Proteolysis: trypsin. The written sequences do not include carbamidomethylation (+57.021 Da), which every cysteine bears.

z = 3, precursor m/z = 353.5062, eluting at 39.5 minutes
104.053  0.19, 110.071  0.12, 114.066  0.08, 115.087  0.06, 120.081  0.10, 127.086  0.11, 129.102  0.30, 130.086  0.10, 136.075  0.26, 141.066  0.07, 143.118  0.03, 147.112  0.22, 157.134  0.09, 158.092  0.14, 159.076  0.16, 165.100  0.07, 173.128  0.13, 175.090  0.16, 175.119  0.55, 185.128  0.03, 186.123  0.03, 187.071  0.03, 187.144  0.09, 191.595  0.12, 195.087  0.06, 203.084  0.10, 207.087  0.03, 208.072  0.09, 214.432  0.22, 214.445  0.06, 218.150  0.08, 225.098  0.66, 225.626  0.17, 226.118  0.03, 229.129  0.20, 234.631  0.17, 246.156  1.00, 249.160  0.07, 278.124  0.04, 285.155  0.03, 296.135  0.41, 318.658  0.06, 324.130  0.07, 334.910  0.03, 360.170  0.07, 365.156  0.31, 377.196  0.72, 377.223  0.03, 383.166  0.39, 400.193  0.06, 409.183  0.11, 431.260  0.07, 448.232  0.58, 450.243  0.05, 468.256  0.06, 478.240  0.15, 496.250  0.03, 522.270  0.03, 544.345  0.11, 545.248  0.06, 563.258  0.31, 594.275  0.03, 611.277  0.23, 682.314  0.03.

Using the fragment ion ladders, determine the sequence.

The precursor has m/z 353.5062 and charge 3+, which gives a neutral mass of 1057.497 Da.

From a start of water plus a proton (19.018), the y ions read from the C-terminal end:
y1 175.119: +156.101 = R
y2 246.156: +71.037 = A
y3 377.196: +131.040 = M
y4 448.232: +71.036 = A
y5 563.258: +115.026 = D
Gap between the last y ion and the whole peptide (MH+): 495.25 = a stretch that the mass alone does not identify

For the b series, read from the N-terminus and start from a proton (1.007):
b2 225.098: +224.091 = a gap that could be H + S
b3 296.135: +71.037 = A
b4 383.166: +87.031 = S
b5 496.250: +113.084 = L/I
b6 611.277: +115.027 = D
b7 682.314: +71.037 = A
MH+ minus water minus the last b ion: 358.18 = a stretch that the mass alone does not identify

From these steps alone: [224.091]ASLDAMAR. Each L may be isoleucine.

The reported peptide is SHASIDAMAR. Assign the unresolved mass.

- SH: calculated 224.091, observed 224.091
The peptide's calculated mass is 1057.497 Da.

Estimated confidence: near certain
Peak assignments: 104.053 (immonium M); 110.071 (immonium H); 141.066 (int. AS-H2O); 158.092 (y1-NH3); 159.076 (int. AS); 175.090 (int. AM-CO); 175.119 (y1); 187.071 (int. DA); 203.084 (int. AM); 207.087 (b2-H2O); 225.098 (b2); 229.129 (y2-NH3); 246.156 (y2); 278.124 (b3-H2O); 296.135 (b3); 360.170 (y3-NH3); 365.156 (b4-H2O); 377.196 (y3); 383.166 (b4); 448.232 (y4); 468.256 (a5); 478.240 (b5-H2O); 496.250 (b5); 545.248 (y5-H2O); 563.258 (y5); 611.277 (b6); 682.314 (b7)